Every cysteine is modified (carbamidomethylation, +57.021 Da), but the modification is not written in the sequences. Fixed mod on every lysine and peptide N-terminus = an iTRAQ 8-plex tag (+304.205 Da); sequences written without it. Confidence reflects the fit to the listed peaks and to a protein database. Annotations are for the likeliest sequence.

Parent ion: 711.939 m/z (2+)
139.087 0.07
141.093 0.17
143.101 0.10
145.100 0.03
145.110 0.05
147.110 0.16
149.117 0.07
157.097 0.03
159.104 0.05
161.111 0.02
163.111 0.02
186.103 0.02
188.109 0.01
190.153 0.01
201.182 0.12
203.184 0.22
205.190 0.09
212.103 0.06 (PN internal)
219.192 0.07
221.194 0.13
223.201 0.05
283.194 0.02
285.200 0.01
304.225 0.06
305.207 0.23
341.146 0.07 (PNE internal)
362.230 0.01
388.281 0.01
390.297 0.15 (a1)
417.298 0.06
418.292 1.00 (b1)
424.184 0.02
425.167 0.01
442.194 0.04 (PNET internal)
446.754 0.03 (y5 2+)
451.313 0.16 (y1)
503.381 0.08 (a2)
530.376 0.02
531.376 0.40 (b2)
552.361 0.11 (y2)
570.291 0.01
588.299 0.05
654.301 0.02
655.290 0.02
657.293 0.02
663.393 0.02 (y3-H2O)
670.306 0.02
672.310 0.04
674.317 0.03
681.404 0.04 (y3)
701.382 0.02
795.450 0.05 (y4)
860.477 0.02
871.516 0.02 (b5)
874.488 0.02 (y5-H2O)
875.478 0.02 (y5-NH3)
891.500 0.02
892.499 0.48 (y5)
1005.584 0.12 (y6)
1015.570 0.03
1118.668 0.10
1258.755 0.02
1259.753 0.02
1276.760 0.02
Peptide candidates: {"IIPNETK": 0.50, "LIPNETK": 0.50}
The sequence fits with Ile and with Leu.
Observed mass: 1421.863 Da

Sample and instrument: Sample organism: Sus scrofa domesticus. Experimental condition: run type: fraction series; strain: Duroc x Landrace x Large White crossbred; material: longissimus dorsi skeletal muscle; multiplexed diets: control (1.31% lysine), lysine deficiency (0.83% lysine), lysine rescue, pooled reference; fraction: 12. Protein cleavage by trypsin. MS/MS on Orbitrap Fusion, fragmentation by HCD.